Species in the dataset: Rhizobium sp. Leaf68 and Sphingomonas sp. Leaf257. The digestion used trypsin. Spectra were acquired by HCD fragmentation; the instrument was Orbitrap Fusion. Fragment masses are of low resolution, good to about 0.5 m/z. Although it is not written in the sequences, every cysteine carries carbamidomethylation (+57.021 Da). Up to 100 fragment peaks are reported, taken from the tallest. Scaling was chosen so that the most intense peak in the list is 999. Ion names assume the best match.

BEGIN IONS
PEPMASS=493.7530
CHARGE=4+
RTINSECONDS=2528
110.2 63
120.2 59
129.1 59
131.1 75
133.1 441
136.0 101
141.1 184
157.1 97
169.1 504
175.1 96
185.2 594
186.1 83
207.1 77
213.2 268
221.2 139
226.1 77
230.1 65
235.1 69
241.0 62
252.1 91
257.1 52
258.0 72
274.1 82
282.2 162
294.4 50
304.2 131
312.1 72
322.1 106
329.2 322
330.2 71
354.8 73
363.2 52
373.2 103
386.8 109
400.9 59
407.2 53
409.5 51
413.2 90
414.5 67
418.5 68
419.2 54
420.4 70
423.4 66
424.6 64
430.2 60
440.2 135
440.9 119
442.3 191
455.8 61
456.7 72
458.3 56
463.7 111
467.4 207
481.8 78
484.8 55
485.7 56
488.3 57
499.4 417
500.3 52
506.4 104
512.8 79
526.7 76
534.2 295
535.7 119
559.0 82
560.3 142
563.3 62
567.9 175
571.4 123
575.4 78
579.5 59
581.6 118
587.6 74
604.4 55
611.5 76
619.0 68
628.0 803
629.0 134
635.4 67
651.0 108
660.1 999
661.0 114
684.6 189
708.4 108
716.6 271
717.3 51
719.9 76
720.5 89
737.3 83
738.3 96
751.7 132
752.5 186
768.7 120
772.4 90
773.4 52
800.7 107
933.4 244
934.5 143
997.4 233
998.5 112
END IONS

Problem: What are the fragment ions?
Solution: 175.1: y1, 322.1: y2, 506.4: y4, 635.4: y5, 772.4: y6, 386.8: y6++, 997.4: y8, 499.4: y8++, 567.9: y9++, 611.5: y10++, 660.1: y11++, 716.6: y12++, 800.7: y14++, 534.2: y14+++, 213.2: b2, 373.2: b3, 157.1: y1-H2O, 304.2: y2-H2O, 185.2: a2, 110.2: imm(H), 773.4: y6 13C, 998.5: y8 13C

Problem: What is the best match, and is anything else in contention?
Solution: VLCPALPSHPQHELAM[Oxidation]R, probability 99%

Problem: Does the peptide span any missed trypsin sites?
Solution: No missed sites.

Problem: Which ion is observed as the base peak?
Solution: m/z 660.1 is assigned as y11++, that is, the last 11 residues (PSHPQHELAMR), charge 2+.